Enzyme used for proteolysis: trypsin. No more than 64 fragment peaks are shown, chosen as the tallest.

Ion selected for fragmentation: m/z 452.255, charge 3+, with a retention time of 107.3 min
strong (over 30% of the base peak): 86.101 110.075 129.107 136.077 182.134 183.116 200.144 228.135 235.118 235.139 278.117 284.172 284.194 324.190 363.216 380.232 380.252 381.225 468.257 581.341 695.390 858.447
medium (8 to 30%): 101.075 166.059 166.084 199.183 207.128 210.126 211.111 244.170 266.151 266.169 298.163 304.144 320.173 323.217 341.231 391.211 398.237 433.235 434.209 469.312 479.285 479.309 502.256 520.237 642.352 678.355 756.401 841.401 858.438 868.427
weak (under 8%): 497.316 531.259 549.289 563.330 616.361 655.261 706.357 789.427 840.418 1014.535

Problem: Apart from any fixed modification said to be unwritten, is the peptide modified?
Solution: Modifications to report: none.

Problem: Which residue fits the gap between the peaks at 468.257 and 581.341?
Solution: The spacing of 113.084 matches leucine or isoleucine (L/I), whose residue mass is 113.084.

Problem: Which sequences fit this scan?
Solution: QVLGVYNISPHK, probability 99%

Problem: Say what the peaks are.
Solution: {"136.077": "Imm-Y", "210.126": "b2-H2O", "211.111": "b2-NH3", "228.135": "b2", "284.172": "y2", "324.190": "b3-NH3", "363.216": "y3-H2O", "380.232": "b4-H2O", "381.225": "y3", "398.237": "b4", "468.257": "y4", "563.330": "y5-H2O", "581.341": "y5", "678.355": "y6-NH3", "695.390": "y6", "756.401": "b7-H2O", "858.447": "y7", "1014.535": "y9"}

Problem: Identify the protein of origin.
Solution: Competence protein (AA977_06780, A0A1A9HEL8, Helicobacter pylori), residues 49 to 60; the same sequence is also encoded elsewhere (other genes: 22).

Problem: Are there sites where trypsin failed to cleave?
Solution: None present.